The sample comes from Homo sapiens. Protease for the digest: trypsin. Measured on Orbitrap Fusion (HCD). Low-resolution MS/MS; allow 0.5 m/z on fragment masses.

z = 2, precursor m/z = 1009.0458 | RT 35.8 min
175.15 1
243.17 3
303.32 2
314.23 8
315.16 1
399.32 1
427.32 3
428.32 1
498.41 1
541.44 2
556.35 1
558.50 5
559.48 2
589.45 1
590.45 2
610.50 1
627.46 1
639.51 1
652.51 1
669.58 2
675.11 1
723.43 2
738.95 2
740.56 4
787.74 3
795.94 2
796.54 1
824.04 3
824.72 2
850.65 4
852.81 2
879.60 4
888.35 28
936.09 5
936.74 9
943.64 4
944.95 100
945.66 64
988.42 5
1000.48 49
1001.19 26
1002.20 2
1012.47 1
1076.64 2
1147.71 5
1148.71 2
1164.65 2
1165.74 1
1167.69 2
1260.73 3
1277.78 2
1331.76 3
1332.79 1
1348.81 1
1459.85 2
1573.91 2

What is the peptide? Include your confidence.
IEAINQAIANEYEVRRK
Match probability: 0.99

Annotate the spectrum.
243.17 -> b2, 303.32 -> y2, 314.23 -> b3, 427.32 -> b4, 558.50 -> y4, 559.48 -> y4 13C, 723.43 -> b7-17, 738.95 -> y12(2+), 740.56 -> b7, 795.94 -> y13(2+), 850.65 -> y6, 852.81 -> y14(2+), 888.35 -> y15(2+), 936.09 -> b16(2+), 943.64 -> y16-18(2+), 1000.48 -> prec-18(2+), 1076.64 -> y8-17, 1147.71 -> y9-17, 1148.71 -> y9-17 13C, 1164.65 -> y9, 1165.74 -> y9 13C, 1167.69 -> b11, 1260.73 -> y10-17, 1331.76 -> y11-17, 1332.79 -> y11-17 13C

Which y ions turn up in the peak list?
y2, y4, y6, y9, y12, y13, y14 and y15.